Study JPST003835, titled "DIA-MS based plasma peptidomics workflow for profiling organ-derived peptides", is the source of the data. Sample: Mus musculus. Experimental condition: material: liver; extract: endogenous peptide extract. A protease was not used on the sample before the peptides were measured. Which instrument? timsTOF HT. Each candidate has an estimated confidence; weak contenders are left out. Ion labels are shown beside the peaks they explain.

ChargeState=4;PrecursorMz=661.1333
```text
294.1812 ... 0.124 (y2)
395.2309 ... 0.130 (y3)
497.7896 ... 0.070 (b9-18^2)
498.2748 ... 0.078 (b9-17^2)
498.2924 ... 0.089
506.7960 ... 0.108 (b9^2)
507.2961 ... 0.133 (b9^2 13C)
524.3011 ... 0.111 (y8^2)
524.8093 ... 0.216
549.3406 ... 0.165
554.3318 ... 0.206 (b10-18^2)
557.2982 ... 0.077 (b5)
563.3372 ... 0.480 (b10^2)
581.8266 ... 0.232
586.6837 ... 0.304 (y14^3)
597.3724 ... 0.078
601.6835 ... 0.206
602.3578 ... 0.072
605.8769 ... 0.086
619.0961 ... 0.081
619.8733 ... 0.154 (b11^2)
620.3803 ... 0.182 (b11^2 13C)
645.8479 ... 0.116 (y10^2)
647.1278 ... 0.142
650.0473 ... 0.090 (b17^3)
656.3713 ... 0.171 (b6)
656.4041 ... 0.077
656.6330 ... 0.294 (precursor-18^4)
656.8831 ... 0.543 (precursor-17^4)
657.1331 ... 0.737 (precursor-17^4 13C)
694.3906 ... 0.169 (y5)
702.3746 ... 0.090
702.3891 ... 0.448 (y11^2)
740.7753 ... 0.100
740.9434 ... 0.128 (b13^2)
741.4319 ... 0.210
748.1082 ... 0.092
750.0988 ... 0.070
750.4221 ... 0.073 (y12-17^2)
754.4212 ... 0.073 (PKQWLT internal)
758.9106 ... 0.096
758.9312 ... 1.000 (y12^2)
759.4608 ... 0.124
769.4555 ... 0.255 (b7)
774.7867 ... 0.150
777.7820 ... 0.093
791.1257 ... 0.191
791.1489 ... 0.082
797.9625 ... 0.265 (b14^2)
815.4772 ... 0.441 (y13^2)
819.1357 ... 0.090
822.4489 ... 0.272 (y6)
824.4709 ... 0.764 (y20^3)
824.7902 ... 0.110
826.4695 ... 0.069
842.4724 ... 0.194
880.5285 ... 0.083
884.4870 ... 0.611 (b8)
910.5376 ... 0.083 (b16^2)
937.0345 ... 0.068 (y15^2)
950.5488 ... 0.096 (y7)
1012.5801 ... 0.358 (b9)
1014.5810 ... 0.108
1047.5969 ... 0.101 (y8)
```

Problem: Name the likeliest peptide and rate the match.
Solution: GLTERVLDKILIENPKQWLTFK (0.99)

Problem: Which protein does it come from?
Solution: N-acetyltaurine hydrolase (Pter, Q60866), residues 328 to 349.

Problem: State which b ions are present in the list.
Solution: b5, b6, b7, b8, b9, b10, b11, b13, b14, b16 and b17.